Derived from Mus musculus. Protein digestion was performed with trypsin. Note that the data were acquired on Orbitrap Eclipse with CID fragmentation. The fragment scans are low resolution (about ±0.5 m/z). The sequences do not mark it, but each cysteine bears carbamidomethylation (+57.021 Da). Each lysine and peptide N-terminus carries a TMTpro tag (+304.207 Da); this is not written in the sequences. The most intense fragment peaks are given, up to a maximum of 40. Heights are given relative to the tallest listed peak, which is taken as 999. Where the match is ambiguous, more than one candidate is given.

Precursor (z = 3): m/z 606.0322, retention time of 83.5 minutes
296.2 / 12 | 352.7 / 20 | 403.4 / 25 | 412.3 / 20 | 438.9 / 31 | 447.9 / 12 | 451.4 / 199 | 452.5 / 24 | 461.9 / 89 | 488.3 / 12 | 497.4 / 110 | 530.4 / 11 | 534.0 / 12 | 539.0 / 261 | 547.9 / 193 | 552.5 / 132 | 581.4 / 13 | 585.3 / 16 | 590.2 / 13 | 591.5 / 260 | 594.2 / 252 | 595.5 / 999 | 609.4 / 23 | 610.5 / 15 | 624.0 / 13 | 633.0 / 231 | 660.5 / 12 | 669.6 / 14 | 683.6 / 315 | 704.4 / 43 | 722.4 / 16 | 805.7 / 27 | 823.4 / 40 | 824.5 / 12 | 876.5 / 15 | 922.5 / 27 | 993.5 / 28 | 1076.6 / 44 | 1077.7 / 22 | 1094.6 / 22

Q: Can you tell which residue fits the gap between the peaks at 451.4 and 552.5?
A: gap=101.1; residue=threonine (T); residue mass=101.0

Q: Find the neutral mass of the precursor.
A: Applying (m/z − 1.00728) × 3 yields 1815.075 Da.

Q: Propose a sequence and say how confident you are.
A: QLGGYVATIGTK
How sure: confident

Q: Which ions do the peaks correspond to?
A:
- 451.4: y1
- 552.5: y2
- 609.4: y3
- 823.4: b5
- 922.5: b6
- 461.9: b6 2+
- 1094.6: b8
- 547.9: b8 2+
- 633.0: b10 2+
- 683.6: b11 2+
- 704.4: y4-H2O
- 438.9: y6-H2O 2+
- 1076.6: b8-H2O
- 539.0: b8-H2O 2+
- 595.5: b9-H2O 2+
- 497.4: y7 2+ or b7 2+
- 452.5: y1 iso1
- 824.5: b5 iso1
- 1077.7: b8-H2O iso1

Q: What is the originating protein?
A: Regucalcin (Rgn, Q64374), residues 65 to 76.

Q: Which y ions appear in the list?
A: y1, y2 and y3.

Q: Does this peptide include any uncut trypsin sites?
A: Missed cleavages: none.